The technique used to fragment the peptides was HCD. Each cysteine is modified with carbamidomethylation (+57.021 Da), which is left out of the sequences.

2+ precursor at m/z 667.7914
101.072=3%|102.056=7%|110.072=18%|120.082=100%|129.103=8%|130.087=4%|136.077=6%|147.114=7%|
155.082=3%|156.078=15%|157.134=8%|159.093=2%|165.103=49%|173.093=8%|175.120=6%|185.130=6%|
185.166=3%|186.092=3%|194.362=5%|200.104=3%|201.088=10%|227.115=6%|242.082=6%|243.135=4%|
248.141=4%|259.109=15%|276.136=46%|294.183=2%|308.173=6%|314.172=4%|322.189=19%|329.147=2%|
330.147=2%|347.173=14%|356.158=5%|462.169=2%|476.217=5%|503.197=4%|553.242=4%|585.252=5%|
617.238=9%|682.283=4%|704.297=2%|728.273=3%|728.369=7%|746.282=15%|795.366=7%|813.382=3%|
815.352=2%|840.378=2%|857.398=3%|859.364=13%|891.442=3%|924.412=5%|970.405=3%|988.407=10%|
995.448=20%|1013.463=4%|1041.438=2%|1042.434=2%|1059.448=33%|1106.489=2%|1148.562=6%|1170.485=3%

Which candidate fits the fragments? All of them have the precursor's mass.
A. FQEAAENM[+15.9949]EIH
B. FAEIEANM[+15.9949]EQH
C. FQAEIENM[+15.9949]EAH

C fits best. Matched b and y ions stand at 6 for A, 1 for B and 12 for C.

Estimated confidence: 99%
Matched peaks: Imm-Q (101.072), Imm-E (102.056), Imm-H (110.072), Imm-F (120.082), y1+ (156.078), internal AE-CO (173.093), internal QA (200.104), internal AE (201.088), y2+ (227.115), internal EI (243.135), a2+ (248.141), b2-NH3+ (259.109), b2+ (276.136), internal AEI (314.172), internal QAE (329.147), b3-NH3+ (330.147), b3+ (347.173), y3+ (356.158), internal NM[+15.9949]EA (462.169), b4+ (476.217), y4+ (503.197), y5-CH4SO+ (553.242), y10-H2O++ (585.252), y5+ (617.238), y6-CH4SO+ (682.283), y6-H2O+ (728.273), y6+ (746.282), y7-CH4SO+ (795.366), y7+ (859.364), y8-CH4SO+ (924.412), y8-H2O+ (970.405), y8+ (988.407), y9-CH4SO+ (995.448), y9-H2O+ (1041.438), y9-H2O+ M+1 (1042.434), y9+ (1059.448), y10-NH3+ (1170.485)